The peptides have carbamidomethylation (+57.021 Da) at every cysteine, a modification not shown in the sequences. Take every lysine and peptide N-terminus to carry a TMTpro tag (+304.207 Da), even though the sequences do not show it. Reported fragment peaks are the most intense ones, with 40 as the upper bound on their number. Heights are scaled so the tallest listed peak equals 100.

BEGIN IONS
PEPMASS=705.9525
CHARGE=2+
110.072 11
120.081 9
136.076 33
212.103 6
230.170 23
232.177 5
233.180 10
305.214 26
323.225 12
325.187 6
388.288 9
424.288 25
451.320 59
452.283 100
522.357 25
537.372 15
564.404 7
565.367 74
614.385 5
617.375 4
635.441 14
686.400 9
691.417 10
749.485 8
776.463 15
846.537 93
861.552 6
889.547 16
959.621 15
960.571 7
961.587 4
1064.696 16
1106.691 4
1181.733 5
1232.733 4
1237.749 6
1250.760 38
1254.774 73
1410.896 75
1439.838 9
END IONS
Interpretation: FLPNLAK 0.99
Calculated mass: 1409.8892 Da; Bonds covered: 6 of 6; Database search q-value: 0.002; Source protein: von Willebrand factor A domain-containing protein 8 (VWA8, A0A9F2NQF7); Residues: 593-599; Protein's organism: Python bivittatus; Residues whose order the peaks leave open: none
Peak annotations: 451.320 y1 | 522.357 y2 | 635.441 y3 | 749.485 y4 | 846.537 y5 | 959.621 y6 | 452.283 b1 | 565.367 b2 | 776.463 b4 | 889.547 b5 | 424.288 a1 | 537.372 a2 | 861.552 a5 | 1410.896 precursor | 212.103 internal PN | 325.187 internal LPN | 120.081 imm(F) | 305.214 intact tag

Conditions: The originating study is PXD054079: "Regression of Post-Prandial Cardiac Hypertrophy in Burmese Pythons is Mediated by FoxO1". Sample from Python bivittatus. Recorded for this sample: material: heart ventricle tissue; mixed: pooled feeding timepoints (TMT multiplex). The enzyme used for digestion was trypsin. The instrument used was Q Exactive HF-X. Fragment m/z values are singly charged equivalents where a charge could be assigned, and as recorded otherwise.